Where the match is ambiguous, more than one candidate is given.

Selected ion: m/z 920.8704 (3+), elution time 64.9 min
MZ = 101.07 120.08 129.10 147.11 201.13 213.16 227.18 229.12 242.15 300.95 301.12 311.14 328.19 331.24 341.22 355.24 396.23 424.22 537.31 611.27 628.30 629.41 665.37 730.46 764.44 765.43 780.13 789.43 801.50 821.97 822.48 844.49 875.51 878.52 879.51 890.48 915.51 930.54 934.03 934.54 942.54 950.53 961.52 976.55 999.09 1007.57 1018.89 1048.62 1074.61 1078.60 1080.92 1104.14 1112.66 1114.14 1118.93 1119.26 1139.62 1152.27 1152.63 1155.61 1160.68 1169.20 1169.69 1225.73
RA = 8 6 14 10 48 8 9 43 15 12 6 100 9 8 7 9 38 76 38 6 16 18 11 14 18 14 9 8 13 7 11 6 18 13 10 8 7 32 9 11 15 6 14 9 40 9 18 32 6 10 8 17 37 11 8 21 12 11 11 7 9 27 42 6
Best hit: [-17.0265]-QAQILQVIQLLNNDKKPTGTVQLSK - probable
Error: +12.6 ppm; Cleavages seen: 11 of 24; From protein: tRNA(Ile)-lysidine synthase (tilS, A0AB35G1N2); Protein's organism: Leuconostoc gelidum; Neutral mass: 2759.589 Da
Peak annotations:
147.11  y1
930.54  y9
765.43  y14²⁺
821.97  y15²⁺
878.52  y16²⁺
942.54  y17²⁺
999.09  y18²⁺
1048.62  y19²⁺
1112.66  y20²⁺
1169.20  y21²⁺
1225.73  y22²⁺
311.14  b3
424.22  b4
537.31  b5
665.37  b6
764.44  b7
129.10  y1-H2O
1169.69  y11-NH3
934.03  y17-NH3²⁺
1104.14  y20-NH3²⁺
1160.68  y21-NH3²⁺
396.23  a4
201.13  TV internal
213.16  VI internal
227.18  IL internal
242.15  QI internal
341.22  LQV internal
355.24  QIL internal
101.07  immonium Q
934.54  y17-NH3²⁺+i

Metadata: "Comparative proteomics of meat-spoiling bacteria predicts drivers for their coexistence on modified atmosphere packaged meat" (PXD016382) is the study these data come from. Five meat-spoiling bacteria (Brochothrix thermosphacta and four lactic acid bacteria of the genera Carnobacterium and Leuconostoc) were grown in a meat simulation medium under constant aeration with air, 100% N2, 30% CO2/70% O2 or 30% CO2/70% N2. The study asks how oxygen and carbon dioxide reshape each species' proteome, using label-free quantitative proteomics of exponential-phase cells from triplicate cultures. Recorded for this sample: material: bacterial cells; medium: meat simulation medium; time: exponential growth phase. Peptides were produced with trypsin as the protease. Spectra were acquired by HCD fragmentation; the instrument was Q Exactive HF-X.